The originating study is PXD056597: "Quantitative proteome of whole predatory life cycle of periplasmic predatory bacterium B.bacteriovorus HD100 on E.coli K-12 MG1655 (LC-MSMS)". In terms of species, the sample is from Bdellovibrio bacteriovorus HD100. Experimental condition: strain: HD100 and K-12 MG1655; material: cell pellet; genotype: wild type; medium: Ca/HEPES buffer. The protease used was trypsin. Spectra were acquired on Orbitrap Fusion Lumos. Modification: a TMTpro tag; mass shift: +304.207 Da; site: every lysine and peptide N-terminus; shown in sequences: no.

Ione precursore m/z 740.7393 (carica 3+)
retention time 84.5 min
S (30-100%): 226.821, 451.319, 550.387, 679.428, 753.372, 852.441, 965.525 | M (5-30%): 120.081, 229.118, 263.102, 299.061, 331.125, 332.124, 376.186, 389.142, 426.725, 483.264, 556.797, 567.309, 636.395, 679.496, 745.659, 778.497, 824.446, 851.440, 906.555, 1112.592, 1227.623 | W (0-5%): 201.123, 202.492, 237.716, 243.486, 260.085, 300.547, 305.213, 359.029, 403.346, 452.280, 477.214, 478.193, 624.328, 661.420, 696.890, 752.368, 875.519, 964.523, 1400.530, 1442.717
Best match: FDGEVLFDSGAVEVK [very strong]
PTMs: only the fixed ones | Chemical formula: C89[13C]14H160N18[15N]4O31 | Share of listed intensity explained: 72% | Cleavages seen: 13 of 14 | From protein: Flagellar motor protein MotB (motB, Q6MIX5) | Protein positions: 110-124 | Observed mass: 2219.196 Da
What each peak is: imm F at 120.081, EV-28 internal at 201.123, EV internal at 229.118, DSG internal at 260.085, FD internal at 263.102, tag ion at 305.213, DSGA internal at 331.125, LFD internal at 376.186, y1 at 451.319, b1 at 452.280, y2 at 550.387, b2 at 567.309, b3 at 624.328, y3-18 at 661.420, y3 at 679.428, b4 at 753.372, y4 at 778.497, a5 at 824.446, b5 at 852.441, y6 at 906.555, b6 at 965.525, b7 at 1112.592, b8 at 1227.623, b11 at 1442.717